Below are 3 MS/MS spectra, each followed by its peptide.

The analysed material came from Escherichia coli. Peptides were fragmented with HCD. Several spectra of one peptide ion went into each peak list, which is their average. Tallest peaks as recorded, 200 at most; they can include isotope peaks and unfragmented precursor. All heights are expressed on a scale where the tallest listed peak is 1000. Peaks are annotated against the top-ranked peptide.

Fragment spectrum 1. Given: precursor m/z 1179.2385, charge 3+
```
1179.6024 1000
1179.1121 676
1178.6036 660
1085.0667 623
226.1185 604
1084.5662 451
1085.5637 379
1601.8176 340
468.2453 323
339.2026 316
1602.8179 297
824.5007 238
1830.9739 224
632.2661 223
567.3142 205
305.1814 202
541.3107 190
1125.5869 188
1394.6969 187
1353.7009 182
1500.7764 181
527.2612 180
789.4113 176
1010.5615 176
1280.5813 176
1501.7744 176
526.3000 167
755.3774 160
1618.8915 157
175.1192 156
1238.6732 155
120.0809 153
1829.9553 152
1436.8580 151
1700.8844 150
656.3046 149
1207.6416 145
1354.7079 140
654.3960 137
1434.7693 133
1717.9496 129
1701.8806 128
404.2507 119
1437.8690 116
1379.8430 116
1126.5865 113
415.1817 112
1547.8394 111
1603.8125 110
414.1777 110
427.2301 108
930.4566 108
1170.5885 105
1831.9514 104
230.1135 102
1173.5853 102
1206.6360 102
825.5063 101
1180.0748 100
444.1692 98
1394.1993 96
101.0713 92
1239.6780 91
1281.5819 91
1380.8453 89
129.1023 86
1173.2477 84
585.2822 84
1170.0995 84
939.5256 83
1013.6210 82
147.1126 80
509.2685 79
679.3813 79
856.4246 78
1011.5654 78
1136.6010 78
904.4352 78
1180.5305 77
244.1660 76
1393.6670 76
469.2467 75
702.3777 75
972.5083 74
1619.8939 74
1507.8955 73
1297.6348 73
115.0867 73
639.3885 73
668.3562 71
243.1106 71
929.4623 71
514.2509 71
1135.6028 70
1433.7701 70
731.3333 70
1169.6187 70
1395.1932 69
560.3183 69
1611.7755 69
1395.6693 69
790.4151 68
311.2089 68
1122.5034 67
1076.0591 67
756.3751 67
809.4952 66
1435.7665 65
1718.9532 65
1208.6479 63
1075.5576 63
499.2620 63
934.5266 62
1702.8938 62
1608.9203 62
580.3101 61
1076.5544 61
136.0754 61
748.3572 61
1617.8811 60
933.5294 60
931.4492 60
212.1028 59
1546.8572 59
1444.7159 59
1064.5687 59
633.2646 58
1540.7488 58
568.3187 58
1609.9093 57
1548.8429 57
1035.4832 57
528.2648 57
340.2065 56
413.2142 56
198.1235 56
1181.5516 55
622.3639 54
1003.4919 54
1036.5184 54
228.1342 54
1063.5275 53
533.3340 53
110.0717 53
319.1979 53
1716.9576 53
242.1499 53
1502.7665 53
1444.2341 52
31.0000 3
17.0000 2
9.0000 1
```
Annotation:
- y1 +R, 175.1192
- y6, 702.3777
- y7 +S, 789.4113
- y8 +D, 904.4352
- y9 +M, 1035.4832
- y10 +S, 1122.5034
- y12 +TG, 1280.5813
- y13 +L, 1393.6670
- y14 +F, 1540.7488
- y15 +A, 1611.7755
- y22^2+, 1181.5516
- y26^2+, 1394.6969
- y27^2+ +V, 1444.2341
- b2 +QT, 230.1135
- b7, 748.3572
- b2-H2O, 212.1028
- b6-NH3, 632.2661
- b7-NH3, 731.3333
- b20-NH3^2+, 1063.5275
- b22-H2O^2+, 1170.0995
- a1, 101.0713
- prec-H2O^3+, 1173.2477
- int. AVA, 242.1499
- int. PTSIE, 528.2648
- imm. H, 110.0717
- imm. F, 120.0809
- b6-NH3 isotope, 633.2646
- y7 isotope, 790.4151
- b22-H2O^2+ isotope, 1170.5885
- prec-H2O^3+ isotope, 1173.5853
- y12 isotope, 1281.5819
- y26^2+ isotope, 1395.1932
- y27^2+ isotope, 1444.7159
Ranking: {"QTSFNAVAELIN[Deamidated]AGHQEIAFLTGSMDSPTSIER": "highly likely, 90%"}
Theoretical neutral mass: 3534.6937 Da

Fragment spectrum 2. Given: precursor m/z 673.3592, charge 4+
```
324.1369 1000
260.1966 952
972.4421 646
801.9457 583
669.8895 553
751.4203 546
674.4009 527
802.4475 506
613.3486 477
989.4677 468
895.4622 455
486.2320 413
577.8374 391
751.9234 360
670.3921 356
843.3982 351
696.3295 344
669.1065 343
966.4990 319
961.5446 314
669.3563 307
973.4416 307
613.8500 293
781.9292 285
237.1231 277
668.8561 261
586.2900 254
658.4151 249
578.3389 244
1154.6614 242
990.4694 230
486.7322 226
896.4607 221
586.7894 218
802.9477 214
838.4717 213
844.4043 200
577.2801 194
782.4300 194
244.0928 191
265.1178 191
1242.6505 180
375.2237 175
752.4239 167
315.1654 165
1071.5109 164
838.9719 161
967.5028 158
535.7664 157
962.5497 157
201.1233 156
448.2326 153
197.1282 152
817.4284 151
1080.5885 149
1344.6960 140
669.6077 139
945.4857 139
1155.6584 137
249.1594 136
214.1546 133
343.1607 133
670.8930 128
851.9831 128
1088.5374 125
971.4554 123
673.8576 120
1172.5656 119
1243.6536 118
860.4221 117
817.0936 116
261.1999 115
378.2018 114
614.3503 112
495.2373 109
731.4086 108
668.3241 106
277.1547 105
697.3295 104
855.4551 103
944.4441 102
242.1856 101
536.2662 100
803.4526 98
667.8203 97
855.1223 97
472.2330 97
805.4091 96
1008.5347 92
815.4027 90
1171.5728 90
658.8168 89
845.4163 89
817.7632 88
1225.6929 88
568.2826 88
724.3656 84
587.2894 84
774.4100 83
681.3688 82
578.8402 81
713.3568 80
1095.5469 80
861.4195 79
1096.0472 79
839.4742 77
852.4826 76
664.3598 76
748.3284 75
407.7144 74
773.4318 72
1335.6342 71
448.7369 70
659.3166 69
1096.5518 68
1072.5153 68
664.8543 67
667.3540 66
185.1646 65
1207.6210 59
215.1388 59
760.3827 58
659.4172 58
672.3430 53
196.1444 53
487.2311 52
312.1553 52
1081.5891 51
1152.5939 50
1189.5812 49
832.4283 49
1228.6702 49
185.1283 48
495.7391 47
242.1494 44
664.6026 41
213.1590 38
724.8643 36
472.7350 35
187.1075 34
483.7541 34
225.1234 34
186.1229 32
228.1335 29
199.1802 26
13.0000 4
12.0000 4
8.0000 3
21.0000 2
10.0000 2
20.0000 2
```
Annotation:
- y2 +LK, 260.1966
- y3 +D, 375.2237
- y6 +GII, 658.4151
- y10, 1154.6614
- y11 +A, 1225.6929
- y11^2+, 613.3486
- y12^2+ +L, 669.8895
- y13^2+ +Y, 751.4203
- y14^2+ +T, 801.9457
- y21^3+, 817.0936
- b2 +QL, 242.1494
- b6, 713.3568
- b7 +F, 860.4221
- b8 +E, 989.4677
- b8^2+, 495.2373
- b9 +V, 1088.5374
- b10 +T, 1189.5812
- y2-H2O, 242.1856
- b2-NH3, 225.1234
- b6-NH3, 696.3295
- b7-NH3, 843.3982
- b8-H2O, 971.4554
- b8-NH3, 972.4421
- b8-H2O^2+, 486.2320
- b9-NH3, 1071.5109
- b9-H2O^2+, 535.7664
- b10-H2O, 1171.5728
- b10-NH3, 1172.5656
- b10-H2O^2+, 586.2900
- b11-H2O^2+, 667.8203
- b12-H2O^2+, 724.3656
- a2, 214.1546
- a7, 832.4283
- prec-H2O^4+, 668.8561
- prec-NH3^4+, 669.1065
- int. LA, 185.1283
- int. VT, 201.1233
- int. TY-CO, 237.1231
- int. YL-CO, 249.1594
- int. TY, 265.1178
- int. YL, 277.1547
- int. TYL, 378.2018
- int. PQRN[Deamidated]GI, 667.3540
- y2 isotope, 261.1999
- b8-H2O^2+ isotope, 486.7322
- b8-H2O^2+ 2nd isotope, 487.2311
- b8^2+ isotope, 495.7391
- b9-H2O^2+ isotope, 536.2662
- b10-H2O^2+ isotope, 586.7894
- b10-H2O^2+ 2nd isotope, 587.2894
- y11^2+ isotope, 613.8500
- y11^2+ 2nd isotope, 614.3503
- y6 isotope, 659.4172
- b11-H2O^2+ isotope, 668.3241
- prec-NH3^4+ isotope, 669.3563
- prec-NH3^4+ 2nd isotope, 669.6077
- y12^2+ isotope, 670.3921
- y12^2+ 2nd isotope, 670.8930
- b6-NH3 isotope, 697.3295
- b12-H2O^2+ isotope, 724.8643
- y13^2+ isotope, 751.9234
- y13^2+ 2nd isotope, 752.4239
- y14^2+ isotope, 802.4475
- y14^2+ 2nd isotope, 802.9477
- y14^2+ 3rd isotope, 803.4526
- y21^3+ isotope, 817.4284
- y21^3+ 2nd isotope, 817.7632
- b7-NH3 isotope, 844.4043
- b7-NH3 2nd isotope, 845.4163
- b7 isotope, 861.4195
- b8-NH3 isotope, 973.4416
- b8 isotope, 990.4694
- b9-NH3 isotope, 1072.5153
- y10 isotope, 1155.6584
Ranking: {"QLEREGFEVTYLAPQRN[Deamidated]GIIDLK": "almost certain, 99%"}
Theoretical neutral mass: 2689.4075 Da

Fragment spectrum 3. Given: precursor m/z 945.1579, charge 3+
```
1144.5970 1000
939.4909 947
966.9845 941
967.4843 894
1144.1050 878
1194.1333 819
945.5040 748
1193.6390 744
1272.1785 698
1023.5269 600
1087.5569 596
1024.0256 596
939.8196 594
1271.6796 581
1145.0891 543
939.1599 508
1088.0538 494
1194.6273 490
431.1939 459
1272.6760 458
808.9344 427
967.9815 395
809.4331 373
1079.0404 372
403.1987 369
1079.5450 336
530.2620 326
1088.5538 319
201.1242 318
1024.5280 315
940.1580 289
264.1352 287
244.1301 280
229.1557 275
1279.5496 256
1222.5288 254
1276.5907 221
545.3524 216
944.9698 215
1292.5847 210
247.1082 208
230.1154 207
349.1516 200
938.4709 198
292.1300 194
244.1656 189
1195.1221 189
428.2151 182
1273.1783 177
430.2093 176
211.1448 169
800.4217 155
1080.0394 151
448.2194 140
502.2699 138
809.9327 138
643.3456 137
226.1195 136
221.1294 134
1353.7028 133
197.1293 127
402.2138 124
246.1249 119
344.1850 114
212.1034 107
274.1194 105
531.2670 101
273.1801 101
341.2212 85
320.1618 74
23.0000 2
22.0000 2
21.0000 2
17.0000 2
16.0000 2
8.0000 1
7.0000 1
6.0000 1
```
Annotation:
- y4, 545.3524
- y4^2+, 273.1801
- y14^2+, 808.9344
- y17^2+ +GSD, 938.4709
- y18^2+ +G, 966.9845
- y19^2+ +I, 1023.5269
- y20^2+ +Q, 1087.5569
- y21^2+ +L, 1144.1050
- y22^2+ +V, 1193.6390
- y24^2+ +GV, 1271.6796
- b2 +QY, 292.1300
- b3 +G, 349.1516
- b4 +V, 448.2194
- y14-NH3^2+, 800.4217
- y20-NH3^2+, 1079.0404
- b2-H2O, 274.1194
- b4-H2O, 430.2093
- b4-NH3, 431.1939
- b5-NH3, 530.2620
- b6-NH3, 643.3456
- a2, 264.1352
- prec-H2O^3+, 939.1599
- int. YGV, 320.1618
- int. VLQ, 341.2212
- b5-NH3 isotope, 531.2670
- y14^2+ isotope, 809.4331
- y14^2+ 2nd isotope, 809.9327
- prec-H2O^3+ isotope, 939.4909
- prec-H2O^3+ 2nd isotope, 939.8196
- prec-H2O^3+ 3rd isotope, 940.1580
- y18^2+ isotope, 967.4843
- y18^2+ 2nd isotope, 967.9815
- y19^2+ isotope, 1024.0256
- y19^2+ 2nd isotope, 1024.5280
- y20-NH3^2+ isotope, 1079.5450
- y20-NH3^2+ 2nd isotope, 1080.0394
- y20^2+ isotope, 1088.0538
- y20^2+ 2nd isotope, 1088.5538
- y21^2+ isotope, 1144.5970
- y21^2+ 2nd isotope, 1145.0891
- y22^2+ isotope, 1194.1333
- y22^2+ 2nd isotope, 1194.6273
- y22^2+ 3rd isotope, 1195.1221
- y24^2+ isotope, 1272.1785
- y24^2+ 2nd isotope, 1272.6760
- y24^2+ 3rd isotope, 1273.1783
Ranking: {"QYGVVLQIGGSDQWGNITSGIDLTRR": "highly likely, 90%"}
Theoretical neutral mass: 2832.4519 Da